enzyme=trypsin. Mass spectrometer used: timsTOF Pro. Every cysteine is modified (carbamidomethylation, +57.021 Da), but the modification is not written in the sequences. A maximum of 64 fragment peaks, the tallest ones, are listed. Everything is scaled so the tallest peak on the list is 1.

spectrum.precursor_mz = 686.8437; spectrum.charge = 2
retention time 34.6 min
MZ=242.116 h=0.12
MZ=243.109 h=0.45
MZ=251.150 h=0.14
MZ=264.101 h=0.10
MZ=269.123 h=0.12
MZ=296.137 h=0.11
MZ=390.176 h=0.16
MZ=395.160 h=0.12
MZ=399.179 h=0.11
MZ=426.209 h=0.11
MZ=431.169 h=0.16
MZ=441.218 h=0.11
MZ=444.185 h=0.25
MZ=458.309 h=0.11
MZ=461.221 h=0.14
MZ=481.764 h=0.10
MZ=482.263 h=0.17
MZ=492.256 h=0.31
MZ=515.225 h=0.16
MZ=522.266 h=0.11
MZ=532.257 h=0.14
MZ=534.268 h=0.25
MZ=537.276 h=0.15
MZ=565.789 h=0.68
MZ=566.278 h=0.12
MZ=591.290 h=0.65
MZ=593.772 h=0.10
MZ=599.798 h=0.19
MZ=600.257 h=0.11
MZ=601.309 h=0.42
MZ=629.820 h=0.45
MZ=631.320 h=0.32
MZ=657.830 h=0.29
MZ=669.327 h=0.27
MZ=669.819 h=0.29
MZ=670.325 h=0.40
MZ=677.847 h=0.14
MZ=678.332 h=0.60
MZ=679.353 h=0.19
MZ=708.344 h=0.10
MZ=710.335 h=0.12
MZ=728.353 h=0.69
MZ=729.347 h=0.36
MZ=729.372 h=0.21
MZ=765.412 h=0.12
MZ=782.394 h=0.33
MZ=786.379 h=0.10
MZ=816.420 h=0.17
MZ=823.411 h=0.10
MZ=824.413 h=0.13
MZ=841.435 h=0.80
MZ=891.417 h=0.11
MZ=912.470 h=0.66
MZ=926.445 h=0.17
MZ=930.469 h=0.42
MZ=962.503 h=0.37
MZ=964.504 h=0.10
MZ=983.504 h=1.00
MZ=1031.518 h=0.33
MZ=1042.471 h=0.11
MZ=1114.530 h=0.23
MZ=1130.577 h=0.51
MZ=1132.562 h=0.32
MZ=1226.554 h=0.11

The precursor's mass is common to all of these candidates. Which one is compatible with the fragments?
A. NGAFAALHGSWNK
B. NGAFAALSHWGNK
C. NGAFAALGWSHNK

A, which is NGAFAALHGSWNK. Matched ions (b and y): 18 for A, 14 for B and 14 for C.

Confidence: 99%
Peaks accounted for:
983.504: y9
841.435: y7
728.353: y6
565.789: y10(2+)
912.470: y8
591.290: y5
678.332: parent-NH3(2+)
1130.577: y10
629.820: y12(2+)
243.109: b3
601.309: y11(2+)
782.394: b8
492.256: y9(2+)
534.268: y4
444.185: b5-NH3
926.445: b10
390.176: b4
515.225: b6-NH3
461.221: b5
532.257: b6
251.150: int(LH)
824.413: y7-NH3
710.335: y6-H2O
1226.554: b12
823.411: y7-H2O